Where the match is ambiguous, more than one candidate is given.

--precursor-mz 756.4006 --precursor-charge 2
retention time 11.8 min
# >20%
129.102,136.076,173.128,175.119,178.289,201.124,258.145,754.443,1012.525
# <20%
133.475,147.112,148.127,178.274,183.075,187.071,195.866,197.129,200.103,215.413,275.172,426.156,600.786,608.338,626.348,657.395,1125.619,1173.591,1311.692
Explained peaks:
147.11  y1
657.40  y6
754.44  y7
1012.53  y9
1125.62  y10
1311.69  y12
201.12  b2
258.15  b3
129.10  y1-H2O
173.13  a2
187.07  int. GE
608.34  int. PPGEVK
ID: SIGEIEEPPGEVKK
P(correct): 0.99
Next best: none found
Modified residues: none | Molecular formula: C66H110N16O24 | Monoisotopic mass: 1510.7879 Da | Bonds covered: 7 of 13 | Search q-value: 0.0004 | Precursor neutral mass: 1510.787 Da | Order taken from the database: S1-I2, P9-K13

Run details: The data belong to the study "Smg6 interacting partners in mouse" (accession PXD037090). The biological material was derived from Mus musculus. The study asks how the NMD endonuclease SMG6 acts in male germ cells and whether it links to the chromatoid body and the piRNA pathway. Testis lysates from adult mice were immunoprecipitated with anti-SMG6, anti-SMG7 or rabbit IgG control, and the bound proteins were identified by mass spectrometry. Sample conditions: material: chromatoid body from testis; genotype: control (Smg6 floxed, Ngn3-Cre negative); extract: DDX4 immunoprecipitation (chromatoid body isolation). Digested with trypsin. The instrument in this experiment was LTQ Orbitrap Elite; ions were fragmented by HCD.